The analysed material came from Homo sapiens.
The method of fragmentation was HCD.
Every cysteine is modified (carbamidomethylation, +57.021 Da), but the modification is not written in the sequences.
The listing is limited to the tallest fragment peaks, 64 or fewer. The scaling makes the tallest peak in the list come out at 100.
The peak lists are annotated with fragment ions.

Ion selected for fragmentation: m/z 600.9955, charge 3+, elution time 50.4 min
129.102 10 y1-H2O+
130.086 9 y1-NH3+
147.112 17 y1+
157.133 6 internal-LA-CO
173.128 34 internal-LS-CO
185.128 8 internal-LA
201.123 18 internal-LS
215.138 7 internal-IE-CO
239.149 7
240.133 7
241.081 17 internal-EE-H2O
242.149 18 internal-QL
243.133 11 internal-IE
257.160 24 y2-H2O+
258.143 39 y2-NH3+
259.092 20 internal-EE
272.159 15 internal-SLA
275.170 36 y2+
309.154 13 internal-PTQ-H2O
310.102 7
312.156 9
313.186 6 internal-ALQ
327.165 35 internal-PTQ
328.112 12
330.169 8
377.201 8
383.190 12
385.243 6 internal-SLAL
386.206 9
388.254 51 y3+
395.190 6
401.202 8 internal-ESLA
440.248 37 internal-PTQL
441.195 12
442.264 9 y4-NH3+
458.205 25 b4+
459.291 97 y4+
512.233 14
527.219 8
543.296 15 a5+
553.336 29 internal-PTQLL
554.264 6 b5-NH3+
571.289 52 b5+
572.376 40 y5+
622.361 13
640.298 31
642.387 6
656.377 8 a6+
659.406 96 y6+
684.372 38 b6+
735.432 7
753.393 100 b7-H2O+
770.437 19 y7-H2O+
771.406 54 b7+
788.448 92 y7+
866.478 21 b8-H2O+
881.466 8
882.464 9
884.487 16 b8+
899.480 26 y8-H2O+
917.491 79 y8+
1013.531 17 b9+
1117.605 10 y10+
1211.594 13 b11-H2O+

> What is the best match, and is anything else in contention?
MPTQLLSIEESLALQK
ID confidence: probable, 95%
Other contenders: PMTQLLSIEESLALQK (outside chance, 5%)
The order of two neighbouring residues is in doubt.